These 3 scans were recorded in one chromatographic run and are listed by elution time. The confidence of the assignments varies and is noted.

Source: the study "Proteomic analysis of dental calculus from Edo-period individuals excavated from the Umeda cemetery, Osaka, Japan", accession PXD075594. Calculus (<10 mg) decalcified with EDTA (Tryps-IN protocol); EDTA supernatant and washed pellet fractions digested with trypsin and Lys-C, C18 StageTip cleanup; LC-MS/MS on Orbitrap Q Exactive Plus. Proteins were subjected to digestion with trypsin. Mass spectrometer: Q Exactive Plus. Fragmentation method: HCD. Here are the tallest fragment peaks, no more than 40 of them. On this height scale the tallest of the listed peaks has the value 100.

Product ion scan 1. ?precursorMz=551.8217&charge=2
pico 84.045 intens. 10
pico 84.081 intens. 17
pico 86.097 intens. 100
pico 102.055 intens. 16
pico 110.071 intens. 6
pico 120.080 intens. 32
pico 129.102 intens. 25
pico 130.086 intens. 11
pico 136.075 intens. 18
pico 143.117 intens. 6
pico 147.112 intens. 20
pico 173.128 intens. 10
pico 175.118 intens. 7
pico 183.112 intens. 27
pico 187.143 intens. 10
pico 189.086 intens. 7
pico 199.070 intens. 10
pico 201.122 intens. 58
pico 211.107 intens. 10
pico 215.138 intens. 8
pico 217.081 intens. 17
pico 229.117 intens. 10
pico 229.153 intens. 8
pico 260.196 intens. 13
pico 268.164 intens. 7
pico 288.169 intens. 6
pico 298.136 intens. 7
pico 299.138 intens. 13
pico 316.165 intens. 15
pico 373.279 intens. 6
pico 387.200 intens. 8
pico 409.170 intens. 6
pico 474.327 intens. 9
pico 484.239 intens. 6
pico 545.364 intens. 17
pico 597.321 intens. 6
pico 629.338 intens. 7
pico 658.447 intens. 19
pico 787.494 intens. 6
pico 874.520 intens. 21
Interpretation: EVSELATILK - 99%
Measured neutral mass: 1101.629 Da
Assigned peaks: 147.112 (y1), 260.196 (y2), 373.279 (y3), 474.327 (y4), 545.364 (y5), 658.447 (y6), 787.494 (y7), 874.520 (y8), 229.117 (b2), 129.102 (y1-H2O), 130.086 (y1-NH3), 211.107 (b2-H2O), 298.136 (b3-H2O), 102.055 (a1), 201.122 (a2), 187.143 (internal TI-CO), 189.086 (internal SE-CO), 199.070 (internal SE-H2O), 215.138 (internal TI), 217.081 (internal SE), 84.045 (imm. E-H2O), 84.081 (imm. K-NH3), 86.097 (imm. L/I)

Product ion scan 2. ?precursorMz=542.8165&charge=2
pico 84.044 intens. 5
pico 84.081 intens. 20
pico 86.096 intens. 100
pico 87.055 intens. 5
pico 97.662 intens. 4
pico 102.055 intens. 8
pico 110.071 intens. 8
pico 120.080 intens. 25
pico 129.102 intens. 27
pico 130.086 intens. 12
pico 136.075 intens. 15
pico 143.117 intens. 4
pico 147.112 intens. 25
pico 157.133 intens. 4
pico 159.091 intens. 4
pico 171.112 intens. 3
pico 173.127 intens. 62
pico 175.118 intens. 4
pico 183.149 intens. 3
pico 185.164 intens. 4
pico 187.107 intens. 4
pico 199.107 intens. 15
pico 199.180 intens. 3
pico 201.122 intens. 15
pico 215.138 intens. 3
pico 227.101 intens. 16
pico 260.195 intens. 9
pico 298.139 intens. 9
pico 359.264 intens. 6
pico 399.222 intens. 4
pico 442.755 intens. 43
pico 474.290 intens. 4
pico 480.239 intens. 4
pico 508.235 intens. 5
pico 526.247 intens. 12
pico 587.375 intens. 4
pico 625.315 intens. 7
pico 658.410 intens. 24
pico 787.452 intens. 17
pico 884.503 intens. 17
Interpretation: SLPEALDVLK - 99%
Measured neutral mass: 1083.618 Da
Assigned peaks: 147.112 (y1), 260.195 (y2), 359.264 (y3), 474.290 (y4), 587.375 (y5), 658.410 (y6), 787.452 (y7), 884.503 (y8), 442.755 (y8^2+), 201.122 (b2), 129.102 (y1-H2O), 130.086 (y1-NH3), 480.239 (b5-H2O), 173.127 (a2), 199.107 (internal PE-CO), 227.101 (internal PE), 298.139 (internal PEA), 399.222 (internal ALDV), 526.247 (internal PEALD), 625.315 (internal PEALDV), 84.044 (imm. E-H2O), 84.081 (imm. K-NH3), 86.096 (imm. L/I), 102.055 (imm. E)

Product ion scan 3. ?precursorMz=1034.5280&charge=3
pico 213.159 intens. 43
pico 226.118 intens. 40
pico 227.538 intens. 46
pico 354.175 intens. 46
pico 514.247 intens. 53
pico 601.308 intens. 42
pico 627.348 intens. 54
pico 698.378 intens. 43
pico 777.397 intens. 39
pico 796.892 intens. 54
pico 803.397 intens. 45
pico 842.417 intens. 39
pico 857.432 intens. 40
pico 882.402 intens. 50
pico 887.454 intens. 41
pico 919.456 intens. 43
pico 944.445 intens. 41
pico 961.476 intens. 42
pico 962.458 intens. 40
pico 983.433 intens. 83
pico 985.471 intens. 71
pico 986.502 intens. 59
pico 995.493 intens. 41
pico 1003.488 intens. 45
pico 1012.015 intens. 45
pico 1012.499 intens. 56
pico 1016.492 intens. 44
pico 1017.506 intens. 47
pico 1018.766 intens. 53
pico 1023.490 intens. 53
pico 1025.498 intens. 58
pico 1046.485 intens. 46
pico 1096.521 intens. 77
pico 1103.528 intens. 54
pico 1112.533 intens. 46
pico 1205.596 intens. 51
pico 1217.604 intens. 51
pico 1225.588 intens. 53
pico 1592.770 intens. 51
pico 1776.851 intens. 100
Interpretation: unidentified
Measured neutral mass: 3100.562 Da